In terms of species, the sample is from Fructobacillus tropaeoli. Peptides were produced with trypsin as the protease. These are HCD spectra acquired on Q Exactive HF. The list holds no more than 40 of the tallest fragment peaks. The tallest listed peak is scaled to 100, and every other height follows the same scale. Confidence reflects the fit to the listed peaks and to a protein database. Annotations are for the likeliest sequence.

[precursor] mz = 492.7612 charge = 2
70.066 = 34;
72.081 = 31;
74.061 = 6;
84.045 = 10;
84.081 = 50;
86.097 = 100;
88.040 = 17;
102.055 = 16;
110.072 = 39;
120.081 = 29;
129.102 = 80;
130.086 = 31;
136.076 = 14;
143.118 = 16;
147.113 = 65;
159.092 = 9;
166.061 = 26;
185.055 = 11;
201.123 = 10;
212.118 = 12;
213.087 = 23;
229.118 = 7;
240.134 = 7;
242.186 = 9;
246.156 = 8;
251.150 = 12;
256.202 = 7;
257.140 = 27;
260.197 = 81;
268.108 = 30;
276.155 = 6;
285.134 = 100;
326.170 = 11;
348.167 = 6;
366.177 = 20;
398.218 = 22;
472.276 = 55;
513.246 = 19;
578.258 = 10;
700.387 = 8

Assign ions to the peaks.
147.113 y1 +K, 260.197 y2 +L, 472.276 y4 +PD, 700.387 y6 +LD, 285.134 b2 +FH, 398.218 b3 +L, 513.246 b4 +D, 129.102 y1-H2O, 130.086 y1-NH3, 242.186 y2-H2O, 257.140 a2, 201.123 int(LD-CO), 213.087 int(DP), 229.118 int(LD), 251.150 int(HL), 326.170 int(LDP), 366.177 int(HLD), 70.066 Imm-P, 84.081 Imm-K-NH3, 86.097 Imm-L/I, 88.040 Imm-D, 110.072 Imm-H, 120.081 Imm-F

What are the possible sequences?
FHLDPDLK (prob. 99%)

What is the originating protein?
bis(5'-nucleosyl)-tetraphosphatase (symmetrical) (FTRO_0060270, A0A3F3H090), residues 73 to 80.

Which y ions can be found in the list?
y1, y2, y4 and y6.